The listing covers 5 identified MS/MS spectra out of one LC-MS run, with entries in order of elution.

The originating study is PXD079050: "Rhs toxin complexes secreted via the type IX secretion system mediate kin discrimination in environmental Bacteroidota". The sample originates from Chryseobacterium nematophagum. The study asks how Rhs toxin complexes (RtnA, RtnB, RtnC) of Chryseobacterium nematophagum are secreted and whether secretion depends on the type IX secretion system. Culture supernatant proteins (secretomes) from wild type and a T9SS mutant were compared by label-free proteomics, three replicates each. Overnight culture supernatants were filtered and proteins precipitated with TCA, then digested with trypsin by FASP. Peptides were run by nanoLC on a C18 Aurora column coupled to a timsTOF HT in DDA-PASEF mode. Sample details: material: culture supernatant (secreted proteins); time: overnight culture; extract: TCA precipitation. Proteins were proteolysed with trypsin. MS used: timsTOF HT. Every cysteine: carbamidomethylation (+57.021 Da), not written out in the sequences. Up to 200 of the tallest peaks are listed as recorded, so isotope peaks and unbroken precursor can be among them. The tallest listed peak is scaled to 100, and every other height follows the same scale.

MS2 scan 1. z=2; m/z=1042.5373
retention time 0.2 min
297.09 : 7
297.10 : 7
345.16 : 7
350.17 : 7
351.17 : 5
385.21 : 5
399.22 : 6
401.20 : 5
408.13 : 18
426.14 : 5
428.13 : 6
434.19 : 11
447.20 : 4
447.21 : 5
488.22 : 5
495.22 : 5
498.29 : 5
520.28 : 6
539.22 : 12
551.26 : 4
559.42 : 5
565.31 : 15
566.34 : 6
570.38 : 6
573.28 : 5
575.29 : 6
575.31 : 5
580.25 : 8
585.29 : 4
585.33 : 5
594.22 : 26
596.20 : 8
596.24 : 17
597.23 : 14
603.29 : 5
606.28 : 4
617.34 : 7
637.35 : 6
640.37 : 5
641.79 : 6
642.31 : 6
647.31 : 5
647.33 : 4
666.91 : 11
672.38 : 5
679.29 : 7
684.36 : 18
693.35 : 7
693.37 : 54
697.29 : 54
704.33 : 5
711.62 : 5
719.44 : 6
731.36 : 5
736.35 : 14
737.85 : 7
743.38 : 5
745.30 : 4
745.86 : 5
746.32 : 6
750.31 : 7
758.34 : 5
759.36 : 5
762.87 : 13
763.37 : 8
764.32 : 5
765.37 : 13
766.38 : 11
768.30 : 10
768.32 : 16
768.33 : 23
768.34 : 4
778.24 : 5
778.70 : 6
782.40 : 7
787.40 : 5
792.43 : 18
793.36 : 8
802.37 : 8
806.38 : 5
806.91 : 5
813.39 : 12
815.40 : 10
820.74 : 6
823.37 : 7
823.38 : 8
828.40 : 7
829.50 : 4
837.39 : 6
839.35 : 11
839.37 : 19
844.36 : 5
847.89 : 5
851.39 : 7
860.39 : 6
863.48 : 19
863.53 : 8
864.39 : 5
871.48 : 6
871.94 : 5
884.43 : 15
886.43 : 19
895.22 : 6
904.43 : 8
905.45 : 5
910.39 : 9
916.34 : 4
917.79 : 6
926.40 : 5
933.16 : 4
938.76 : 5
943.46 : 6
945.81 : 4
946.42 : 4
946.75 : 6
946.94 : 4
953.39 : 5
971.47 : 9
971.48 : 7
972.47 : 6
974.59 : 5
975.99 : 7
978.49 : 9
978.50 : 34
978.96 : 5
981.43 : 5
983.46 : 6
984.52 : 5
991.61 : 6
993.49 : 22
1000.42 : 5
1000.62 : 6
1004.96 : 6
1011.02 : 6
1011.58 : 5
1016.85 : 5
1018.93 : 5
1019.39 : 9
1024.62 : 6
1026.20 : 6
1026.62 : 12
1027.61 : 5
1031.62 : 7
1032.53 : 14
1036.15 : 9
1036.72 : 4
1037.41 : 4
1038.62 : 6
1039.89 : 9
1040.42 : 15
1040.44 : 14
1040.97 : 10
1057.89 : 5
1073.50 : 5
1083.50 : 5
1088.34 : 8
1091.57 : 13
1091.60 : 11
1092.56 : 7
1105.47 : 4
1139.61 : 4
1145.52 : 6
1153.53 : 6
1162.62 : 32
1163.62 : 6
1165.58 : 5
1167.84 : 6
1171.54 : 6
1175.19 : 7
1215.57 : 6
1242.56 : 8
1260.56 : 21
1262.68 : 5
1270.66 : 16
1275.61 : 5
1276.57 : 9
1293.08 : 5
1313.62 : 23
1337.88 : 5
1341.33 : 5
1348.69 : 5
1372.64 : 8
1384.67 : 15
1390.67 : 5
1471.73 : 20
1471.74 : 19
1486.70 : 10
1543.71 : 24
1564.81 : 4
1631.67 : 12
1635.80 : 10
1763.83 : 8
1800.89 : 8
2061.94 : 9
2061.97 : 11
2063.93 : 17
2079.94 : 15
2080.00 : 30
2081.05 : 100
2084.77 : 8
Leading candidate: SYVVASESVALDAVGAQYVR
Conf.: secure
Molecular formula: C92H146N24O31 | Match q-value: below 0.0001 | Protein: Amidophosphoribosyltransferase (purF, A0A3M7LF32) | Species: Chryseobacterium nematophagum | Precursor neutral mass: 2083.060 Da
Marked peaks: 565.31 = y4 | 693.37 = y6 | 792.43 = y7 | 863.48 = y8 | 978.50 = y9 | 1091.57 = y10 | 1162.62 = y11 | 1564.81 = y15 | 1635.80 = y16 | 350.17 = b3 | 520.28 = b5 | 736.35 = b7 | 823.38 = b8 | 993.49 = b10 | 904.43 = b9-H2O | 1163.62 = y11 iso1

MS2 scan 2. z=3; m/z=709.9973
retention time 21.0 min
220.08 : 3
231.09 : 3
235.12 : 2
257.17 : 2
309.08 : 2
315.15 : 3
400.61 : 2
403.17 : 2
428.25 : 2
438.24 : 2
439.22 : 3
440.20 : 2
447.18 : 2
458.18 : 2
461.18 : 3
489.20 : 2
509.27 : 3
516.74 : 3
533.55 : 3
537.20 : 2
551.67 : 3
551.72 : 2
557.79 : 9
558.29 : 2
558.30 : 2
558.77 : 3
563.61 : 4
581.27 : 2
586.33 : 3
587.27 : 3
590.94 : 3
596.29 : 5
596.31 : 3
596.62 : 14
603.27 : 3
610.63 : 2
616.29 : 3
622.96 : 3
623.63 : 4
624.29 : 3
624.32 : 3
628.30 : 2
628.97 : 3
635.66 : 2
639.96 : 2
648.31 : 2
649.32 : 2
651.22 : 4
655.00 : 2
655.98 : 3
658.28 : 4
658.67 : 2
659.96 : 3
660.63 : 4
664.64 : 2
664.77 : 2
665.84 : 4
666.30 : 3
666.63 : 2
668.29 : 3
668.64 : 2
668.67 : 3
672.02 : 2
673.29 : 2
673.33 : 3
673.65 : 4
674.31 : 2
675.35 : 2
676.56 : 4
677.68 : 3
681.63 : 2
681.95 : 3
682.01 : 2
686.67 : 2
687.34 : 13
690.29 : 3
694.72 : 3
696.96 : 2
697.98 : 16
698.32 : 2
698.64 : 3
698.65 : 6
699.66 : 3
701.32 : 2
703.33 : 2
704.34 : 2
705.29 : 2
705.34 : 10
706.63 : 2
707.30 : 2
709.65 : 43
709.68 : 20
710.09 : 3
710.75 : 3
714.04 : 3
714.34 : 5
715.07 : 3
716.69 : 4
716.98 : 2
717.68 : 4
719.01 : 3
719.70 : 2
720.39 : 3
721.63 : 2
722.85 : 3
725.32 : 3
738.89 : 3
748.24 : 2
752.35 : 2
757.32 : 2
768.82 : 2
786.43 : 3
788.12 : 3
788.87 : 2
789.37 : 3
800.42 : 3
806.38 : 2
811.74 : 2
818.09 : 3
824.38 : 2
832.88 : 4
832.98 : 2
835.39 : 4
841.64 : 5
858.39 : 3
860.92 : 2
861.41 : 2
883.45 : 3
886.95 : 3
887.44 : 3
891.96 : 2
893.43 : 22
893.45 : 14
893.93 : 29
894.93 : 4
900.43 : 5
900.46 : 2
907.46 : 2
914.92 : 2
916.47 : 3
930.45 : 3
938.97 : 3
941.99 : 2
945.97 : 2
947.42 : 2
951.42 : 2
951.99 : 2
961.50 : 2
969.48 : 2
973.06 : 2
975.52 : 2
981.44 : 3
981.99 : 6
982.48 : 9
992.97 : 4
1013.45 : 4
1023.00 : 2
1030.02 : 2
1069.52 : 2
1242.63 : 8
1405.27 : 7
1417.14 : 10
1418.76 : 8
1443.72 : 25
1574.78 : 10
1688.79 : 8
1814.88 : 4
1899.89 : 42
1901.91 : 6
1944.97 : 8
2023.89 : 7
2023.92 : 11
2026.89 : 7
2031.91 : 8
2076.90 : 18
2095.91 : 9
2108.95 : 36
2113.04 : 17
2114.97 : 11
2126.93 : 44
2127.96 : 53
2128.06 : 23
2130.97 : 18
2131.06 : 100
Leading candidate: NNNPNMNSQPRPNYSQPR
Conf.: probable
Molecular formula: C86H134N32O30S | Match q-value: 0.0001 | Precursor neutral mass: 2126.970 Da
Marked peaks: 861.41 = y7 | 509.27 = y8++ | 557.79 = y9++ | 1242.63 = y10 | 1443.72 = y12 | 1574.78 = y13 | 1688.79 = y14 | 893.43 = y15++ | 1899.89 = y16 | 537.20 = b5-NH3 | 674.31 = b12-NH3++ | 315.15 = a3 | 2127.96 = prec | 558.29 = y9++ iso1 | 893.93 = y15++ iso1

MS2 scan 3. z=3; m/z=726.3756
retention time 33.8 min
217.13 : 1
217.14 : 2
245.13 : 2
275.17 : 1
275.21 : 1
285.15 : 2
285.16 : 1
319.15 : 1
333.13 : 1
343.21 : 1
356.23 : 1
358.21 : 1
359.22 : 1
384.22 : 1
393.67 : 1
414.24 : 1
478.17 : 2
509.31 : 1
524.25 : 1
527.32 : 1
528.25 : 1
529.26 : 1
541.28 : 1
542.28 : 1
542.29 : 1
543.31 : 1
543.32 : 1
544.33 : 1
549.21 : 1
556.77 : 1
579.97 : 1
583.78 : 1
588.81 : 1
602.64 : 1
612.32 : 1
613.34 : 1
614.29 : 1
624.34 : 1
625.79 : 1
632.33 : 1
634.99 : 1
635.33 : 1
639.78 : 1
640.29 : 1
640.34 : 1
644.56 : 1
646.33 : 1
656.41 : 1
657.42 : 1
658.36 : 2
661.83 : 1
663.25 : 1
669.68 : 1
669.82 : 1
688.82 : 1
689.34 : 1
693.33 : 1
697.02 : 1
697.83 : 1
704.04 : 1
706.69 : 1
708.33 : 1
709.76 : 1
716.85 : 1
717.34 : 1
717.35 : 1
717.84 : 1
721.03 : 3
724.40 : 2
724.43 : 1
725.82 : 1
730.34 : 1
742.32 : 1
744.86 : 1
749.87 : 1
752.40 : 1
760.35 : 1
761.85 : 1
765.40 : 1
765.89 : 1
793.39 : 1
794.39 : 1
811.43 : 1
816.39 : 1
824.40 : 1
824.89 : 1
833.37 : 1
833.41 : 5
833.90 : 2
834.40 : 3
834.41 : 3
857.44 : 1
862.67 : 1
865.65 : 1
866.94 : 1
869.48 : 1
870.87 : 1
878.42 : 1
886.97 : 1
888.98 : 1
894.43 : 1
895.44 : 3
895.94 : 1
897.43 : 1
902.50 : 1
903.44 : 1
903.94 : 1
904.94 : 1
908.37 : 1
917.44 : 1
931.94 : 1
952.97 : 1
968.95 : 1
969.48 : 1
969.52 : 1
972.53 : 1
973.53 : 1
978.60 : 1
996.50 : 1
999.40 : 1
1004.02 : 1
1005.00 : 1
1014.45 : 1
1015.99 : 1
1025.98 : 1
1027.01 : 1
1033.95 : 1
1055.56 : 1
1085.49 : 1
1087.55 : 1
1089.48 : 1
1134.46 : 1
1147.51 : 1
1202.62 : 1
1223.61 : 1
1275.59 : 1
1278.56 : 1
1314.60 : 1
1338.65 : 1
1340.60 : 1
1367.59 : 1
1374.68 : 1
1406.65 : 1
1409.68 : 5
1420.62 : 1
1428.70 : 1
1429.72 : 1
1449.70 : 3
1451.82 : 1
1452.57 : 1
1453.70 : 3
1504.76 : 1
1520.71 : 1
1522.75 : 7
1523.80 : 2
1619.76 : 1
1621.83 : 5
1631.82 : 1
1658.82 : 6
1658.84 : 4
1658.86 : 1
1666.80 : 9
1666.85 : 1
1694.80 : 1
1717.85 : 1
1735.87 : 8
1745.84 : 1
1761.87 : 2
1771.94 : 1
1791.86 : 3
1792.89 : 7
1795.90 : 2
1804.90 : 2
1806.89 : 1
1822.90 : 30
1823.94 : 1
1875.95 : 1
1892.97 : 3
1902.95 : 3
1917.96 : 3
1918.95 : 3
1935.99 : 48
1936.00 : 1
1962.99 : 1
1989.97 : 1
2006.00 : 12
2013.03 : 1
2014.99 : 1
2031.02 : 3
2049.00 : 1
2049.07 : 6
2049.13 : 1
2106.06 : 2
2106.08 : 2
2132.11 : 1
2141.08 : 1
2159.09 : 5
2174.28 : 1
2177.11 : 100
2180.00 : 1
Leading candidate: AVNVKPDNGRDSIYEMIQK
Conf.: probable
Molecular formula: C93H153N27O31S | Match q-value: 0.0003 | Precursor neutral mass: 2176.105 Da
Marked peaks: 275.17 = y2 | 1453.70 = y12 | 833.41 = y14++ | 1892.97 = y16 | 1004.02 = y17++ | 2106.06 = y18 | 285.15 = b3 | 384.22 = b4 | 724.40 = b7 | 765.40 = b14++ | 1658.82 = b15 | 895.44 = b16++ | 1902.95 = b17 | 2031.02 = b18 | 1015.99 = b18++ | 793.39 = y6-H2O | 661.83 = y11-NH3++ | 824.40 = y14-H2O++ | 824.89 = y14-NH3++ | 1875.95 = y16-NH3 | 1989.97 = y17-NH3 | 2013.03 = b18-H2O | 2177.11 = prec | 794.39 = y6-H2O iso1 | 895.94 = b16++ iso1
Probably co-isolated: MIISNVIADRADEQDAYKK, charge 3, m/z 727.37; its peaks: 245.13 = b2 | 275.21 = y2 | 509.31 = y4 | 624.34 = y5 | 658.36 = b6 | 752.40 = y6 | 1223.61 = y10 | 1409.68 = y12 | 1522.75 = y13 | 1621.83 = y14 | 1735.87 = y15 | 1822.90 = y16 | 1935.99 = y17 | 2049.07 = y18

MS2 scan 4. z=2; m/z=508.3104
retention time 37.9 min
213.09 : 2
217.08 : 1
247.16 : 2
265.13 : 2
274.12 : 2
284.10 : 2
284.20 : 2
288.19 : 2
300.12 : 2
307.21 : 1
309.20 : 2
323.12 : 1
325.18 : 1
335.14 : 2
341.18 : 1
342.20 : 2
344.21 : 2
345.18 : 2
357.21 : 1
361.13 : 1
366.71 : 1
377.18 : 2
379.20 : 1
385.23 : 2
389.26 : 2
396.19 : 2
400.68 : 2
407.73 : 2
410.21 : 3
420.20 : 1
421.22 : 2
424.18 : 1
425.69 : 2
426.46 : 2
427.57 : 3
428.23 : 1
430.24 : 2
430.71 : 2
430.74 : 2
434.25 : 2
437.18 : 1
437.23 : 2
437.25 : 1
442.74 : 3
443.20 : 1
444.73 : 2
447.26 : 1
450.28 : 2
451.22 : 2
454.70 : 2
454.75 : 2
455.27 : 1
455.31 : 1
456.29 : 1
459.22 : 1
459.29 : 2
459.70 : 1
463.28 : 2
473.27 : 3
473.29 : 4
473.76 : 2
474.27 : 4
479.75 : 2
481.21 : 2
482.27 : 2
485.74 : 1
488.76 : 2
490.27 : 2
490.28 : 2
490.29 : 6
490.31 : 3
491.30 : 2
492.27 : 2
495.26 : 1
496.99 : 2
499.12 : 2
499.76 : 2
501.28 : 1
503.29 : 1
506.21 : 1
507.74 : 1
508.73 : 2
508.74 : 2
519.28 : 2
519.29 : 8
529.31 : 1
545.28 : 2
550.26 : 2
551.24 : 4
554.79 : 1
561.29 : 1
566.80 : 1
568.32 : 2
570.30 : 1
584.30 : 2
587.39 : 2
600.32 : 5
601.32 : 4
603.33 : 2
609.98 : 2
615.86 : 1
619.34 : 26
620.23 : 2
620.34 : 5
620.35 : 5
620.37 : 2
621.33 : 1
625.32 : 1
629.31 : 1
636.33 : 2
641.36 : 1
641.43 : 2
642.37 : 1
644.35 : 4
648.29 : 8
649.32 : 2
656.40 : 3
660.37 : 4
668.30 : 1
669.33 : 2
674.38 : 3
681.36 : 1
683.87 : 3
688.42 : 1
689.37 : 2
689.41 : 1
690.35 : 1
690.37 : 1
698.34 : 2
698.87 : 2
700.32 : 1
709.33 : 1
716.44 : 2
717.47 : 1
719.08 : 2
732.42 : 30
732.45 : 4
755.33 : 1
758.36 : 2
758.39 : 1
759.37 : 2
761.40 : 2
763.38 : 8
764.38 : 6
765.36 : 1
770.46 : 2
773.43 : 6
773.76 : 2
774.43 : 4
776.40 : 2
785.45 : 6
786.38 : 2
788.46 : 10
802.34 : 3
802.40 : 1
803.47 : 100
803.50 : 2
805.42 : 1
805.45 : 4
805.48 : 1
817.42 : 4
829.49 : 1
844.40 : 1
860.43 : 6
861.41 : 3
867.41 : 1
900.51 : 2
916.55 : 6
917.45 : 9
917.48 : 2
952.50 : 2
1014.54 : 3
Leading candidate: VIAIETLTR
Conf.: secure
Molecular formula: C45H82N12O14 | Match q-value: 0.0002 | Protein: Tryptophan--tRNA ligase (trpS, A0A3M7TCQ5) | Species: Chryseobacterium nematophagum | Precursor neutral mass: 1014.606 Da
Marked peaks: 490.29 = y4 | 619.34 = y5 | 732.42 = y6 | 366.71 = y6++ | 803.47 = y7 | 916.55 = y8 | 284.20 = b3 | 473.27 = y4-NH3 | 785.45 = y7-H2O | 620.34 = y5 iso1

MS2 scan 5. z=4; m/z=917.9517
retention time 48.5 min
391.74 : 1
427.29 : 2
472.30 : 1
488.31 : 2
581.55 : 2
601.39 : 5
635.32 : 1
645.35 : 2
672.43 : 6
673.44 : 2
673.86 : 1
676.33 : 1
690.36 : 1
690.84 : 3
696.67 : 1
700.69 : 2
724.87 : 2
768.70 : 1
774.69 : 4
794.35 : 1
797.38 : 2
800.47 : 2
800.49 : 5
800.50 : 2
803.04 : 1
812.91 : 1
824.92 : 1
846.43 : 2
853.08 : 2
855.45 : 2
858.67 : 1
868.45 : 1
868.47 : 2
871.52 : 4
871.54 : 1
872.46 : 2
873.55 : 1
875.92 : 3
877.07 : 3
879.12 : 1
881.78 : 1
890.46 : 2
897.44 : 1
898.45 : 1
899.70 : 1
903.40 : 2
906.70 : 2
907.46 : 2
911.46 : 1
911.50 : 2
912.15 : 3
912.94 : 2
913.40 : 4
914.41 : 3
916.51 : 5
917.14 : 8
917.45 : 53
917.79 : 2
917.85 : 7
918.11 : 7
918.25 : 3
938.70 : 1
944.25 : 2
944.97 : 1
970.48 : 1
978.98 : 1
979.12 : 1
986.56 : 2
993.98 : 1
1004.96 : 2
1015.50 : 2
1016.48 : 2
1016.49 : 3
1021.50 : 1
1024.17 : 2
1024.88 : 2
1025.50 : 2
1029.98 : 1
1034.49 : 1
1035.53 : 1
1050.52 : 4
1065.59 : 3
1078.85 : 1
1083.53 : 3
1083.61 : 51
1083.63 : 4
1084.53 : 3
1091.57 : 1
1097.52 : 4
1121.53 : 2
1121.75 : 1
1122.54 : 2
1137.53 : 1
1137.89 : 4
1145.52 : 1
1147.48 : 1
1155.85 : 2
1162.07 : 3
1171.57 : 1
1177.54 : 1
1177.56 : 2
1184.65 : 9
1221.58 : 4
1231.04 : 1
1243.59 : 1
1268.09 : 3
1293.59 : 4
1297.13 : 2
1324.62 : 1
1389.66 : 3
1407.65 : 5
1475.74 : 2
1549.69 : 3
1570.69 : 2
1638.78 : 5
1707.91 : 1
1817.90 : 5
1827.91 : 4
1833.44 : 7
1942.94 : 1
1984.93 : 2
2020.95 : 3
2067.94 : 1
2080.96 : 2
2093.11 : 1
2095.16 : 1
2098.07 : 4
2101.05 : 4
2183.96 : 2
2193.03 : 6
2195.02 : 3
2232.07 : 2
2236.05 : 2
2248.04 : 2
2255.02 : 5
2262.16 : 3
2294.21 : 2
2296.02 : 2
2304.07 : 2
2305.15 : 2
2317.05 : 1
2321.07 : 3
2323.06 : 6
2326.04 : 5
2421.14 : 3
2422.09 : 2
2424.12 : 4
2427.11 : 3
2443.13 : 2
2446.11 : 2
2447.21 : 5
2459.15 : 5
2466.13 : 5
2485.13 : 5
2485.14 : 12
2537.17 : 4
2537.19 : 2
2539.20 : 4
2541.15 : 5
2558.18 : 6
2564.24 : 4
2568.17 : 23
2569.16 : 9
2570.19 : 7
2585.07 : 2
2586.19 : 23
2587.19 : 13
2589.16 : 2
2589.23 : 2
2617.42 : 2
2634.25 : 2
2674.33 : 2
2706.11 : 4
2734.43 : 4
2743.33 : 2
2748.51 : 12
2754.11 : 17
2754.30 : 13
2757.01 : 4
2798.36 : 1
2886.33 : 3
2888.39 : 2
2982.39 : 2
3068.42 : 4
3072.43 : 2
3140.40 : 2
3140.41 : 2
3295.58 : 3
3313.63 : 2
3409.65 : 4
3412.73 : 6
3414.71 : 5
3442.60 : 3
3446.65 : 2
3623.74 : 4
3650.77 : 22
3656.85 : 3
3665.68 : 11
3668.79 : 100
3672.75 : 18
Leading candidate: EQFLKEPYADWYIKEHDEYTPDAQAIVELK
Conf.: probable
Molecular formula: C170H246N38O53 | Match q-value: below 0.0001 | Protein: Thioredoxin (D1632_11030, A0A3M7LDF9) | Species: Chryseobacterium nematophagum | Precursor neutral mass: 3667.778 Da
Marked peaks: 488.31 = y4 | 601.39 = y5 | 672.43 = y6 | 800.49 = y7 | 871.52 = y8 | 986.56 = y9 | 1083.61 = y10 | 1184.65 = y11 | 2262.16 = y19 | 2634.25 = y22 | 1137.89 = y28+++ | 872.46 = b7 | 1035.53 = b8 | 1221.58 = b10 | 1407.65 = b11 | 2193.03 = b17 | 774.69 = b18+++ | 2485.14 = b19 | 2586.19 = b20 | 1293.59 = b20++ | 3068.42 = b25 | 3409.65 = b28 | 391.74 = y7-H2O++ | 1065.59 = y10-H2O | 1389.66 = b11-H2O | 897.44 = b14-H2O++ | 2304.07 = b18-H2O | 2568.17 = b20-H2O | 2558.18 = a20 | 3668.79 = prec | 2569.16 = b20-H2O iso1 | 2587.19 = b20 iso1